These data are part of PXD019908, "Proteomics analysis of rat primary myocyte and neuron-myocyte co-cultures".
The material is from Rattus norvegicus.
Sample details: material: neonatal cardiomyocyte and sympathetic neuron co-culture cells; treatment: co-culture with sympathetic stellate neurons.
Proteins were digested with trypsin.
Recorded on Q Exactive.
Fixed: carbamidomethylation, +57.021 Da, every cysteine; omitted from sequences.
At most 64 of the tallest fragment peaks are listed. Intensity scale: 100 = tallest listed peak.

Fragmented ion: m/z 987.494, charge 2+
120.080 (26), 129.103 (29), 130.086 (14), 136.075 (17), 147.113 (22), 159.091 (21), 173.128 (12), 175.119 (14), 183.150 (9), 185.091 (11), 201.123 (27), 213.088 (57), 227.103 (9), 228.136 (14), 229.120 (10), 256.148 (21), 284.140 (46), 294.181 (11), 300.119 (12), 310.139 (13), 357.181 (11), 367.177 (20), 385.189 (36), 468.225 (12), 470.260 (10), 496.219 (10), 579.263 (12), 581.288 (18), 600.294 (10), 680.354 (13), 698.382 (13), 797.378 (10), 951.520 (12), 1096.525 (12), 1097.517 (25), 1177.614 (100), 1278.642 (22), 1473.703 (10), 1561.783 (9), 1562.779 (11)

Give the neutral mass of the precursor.
1972.973 Da, from (m/z − 1.00728) × 2.

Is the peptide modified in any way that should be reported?
No, none.

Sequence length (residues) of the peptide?
The peptide is 18 residues long.

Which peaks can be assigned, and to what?
  147.113 y(1)+ +K
  294.181 y(2)+ +F
  581.288 y(5)+ +TDA
  680.354 y(6)+ +V
  951.520 y(9)+ +TGL
  1177.614 y(11)+ +PE
  1278.642 y(12)+ +T
  1561.783 y(14)+ +PW
  201.123 b(2)+ +LS
  797.378 b(7)+
  129.103 y(1)-H2O+
  130.086 y(1)-NH3+
  173.128 a(2)+
  185.091 internal SP
  213.088 internal PD
  227.103 internal PE
  284.140 internal PW
  300.119 internal SPD
  310.139 internal PDP
  367.177 internal PWT-H2O
  385.189 internal PWT
  496.219 internal PDPW
  120.080 immonium F
  159.091 immonium W
  1562.779 y(14)+ 13C

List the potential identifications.
LSPDPWTPETGLVTDAFK
Assignment confidence: near certain

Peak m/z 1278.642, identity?
For m/z 1278.642, the assignment is y(12)+: the last 12 residues (TPETGLVTDAFK), charge 1+.